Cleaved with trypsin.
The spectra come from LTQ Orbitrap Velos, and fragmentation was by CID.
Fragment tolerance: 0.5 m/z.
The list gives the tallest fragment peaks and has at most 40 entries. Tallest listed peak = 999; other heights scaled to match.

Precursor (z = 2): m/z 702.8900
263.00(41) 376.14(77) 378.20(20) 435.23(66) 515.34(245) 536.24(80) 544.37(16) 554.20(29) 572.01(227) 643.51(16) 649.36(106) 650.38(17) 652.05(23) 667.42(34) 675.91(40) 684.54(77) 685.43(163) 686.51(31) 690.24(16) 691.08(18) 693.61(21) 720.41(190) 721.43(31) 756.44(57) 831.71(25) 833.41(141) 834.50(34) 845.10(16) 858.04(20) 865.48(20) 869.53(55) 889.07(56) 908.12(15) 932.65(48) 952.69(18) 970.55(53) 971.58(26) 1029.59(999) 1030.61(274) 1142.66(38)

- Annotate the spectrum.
  378.20 (y4) | 435.23 (y5) | 536.24 (y6) | 649.36 (y7) | 720.41 (y8) | 833.41 (y9) | 932.65 (y10) | 1029.59 (y11) | 515.34 (y11++) | 1142.66 (y12) | 572.01 (y12++) | 263.00 (b2) | 376.14 (b3) | 685.43 (b6) | 756.44 (b7) | 869.53 (b8) | 970.55 (b9) | 554.20 (b5-H2O) | 667.42 (b6-H2O) | 650.38 (y7 M+1) | 686.51 (b6 M+1) | 721.43 (y8 M+1) | 834.50 (y9 M+1) | 971.58 (b9 M+1) | 1030.61 (y11 M+1)

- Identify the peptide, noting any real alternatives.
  {"FDIPVIAITGSSGK": 0.99}

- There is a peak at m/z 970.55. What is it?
  The identity of the m/z 970.55 peak is b9: the first 9 residues (FDIPVIAIT), charge 1+.

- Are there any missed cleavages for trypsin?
  Missed sites: 0.